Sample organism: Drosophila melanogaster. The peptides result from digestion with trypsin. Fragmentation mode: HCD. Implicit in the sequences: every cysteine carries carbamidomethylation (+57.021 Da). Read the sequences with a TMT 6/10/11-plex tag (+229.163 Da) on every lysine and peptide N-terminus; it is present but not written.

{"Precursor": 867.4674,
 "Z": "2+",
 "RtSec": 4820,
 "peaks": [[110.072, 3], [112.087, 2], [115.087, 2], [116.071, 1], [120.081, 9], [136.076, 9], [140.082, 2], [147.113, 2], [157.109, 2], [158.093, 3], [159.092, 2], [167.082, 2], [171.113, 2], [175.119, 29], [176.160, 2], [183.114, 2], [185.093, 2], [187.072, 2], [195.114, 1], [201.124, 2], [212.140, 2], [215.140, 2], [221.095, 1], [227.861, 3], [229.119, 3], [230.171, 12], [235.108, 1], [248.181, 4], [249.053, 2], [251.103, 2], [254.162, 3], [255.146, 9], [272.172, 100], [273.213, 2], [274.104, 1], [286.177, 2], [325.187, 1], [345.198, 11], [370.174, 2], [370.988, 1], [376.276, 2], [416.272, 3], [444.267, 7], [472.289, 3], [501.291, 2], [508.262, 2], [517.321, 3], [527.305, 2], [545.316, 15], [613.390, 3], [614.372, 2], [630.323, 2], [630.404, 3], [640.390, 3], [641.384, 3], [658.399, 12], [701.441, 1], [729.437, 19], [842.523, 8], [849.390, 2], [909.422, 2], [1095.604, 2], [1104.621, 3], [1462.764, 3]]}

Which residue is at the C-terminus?
Arginine, i.e. R.

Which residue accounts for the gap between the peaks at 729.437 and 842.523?
Gap: 113.086 | Match: leucine or isoleucine (L/I) | Residue mass: 113.084

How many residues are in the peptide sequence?
A total of 14 residues.

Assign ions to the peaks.
y1 +R at 175.119, y2 +P at 272.172, y6 at 630.323, b1 +D at 345.198, b2 +V at 444.267, b3 +T at 545.316, b4 +I at 658.399, b5 +A at 729.437, b6 +I at 842.523, b8 +FD at 1104.621, b12 at 1462.764, y1-H2O at 157.109, y1-NH3 at 158.093, y2-H2O at 254.162, y2-NH3 at 255.146, y3-NH3 at 370.174, b3-H2O at 527.305, b4-H2O at 640.390, a2 at 416.272, a3 at 517.321, a4 at 630.404, a5 at 701.441, int(VT-H2O) at 183.114, int(VT) at 201.124, int(TI) at 215.140, int(TIA) at 286.177, Imm-R-NH3 at 112.087, Imm-F at 120.081, tag ion at 230.171

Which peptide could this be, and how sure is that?
DVTIAIFDSGVDPR 99%

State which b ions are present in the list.
b1, b2, b3, b4, b5, b6, b8 and b12.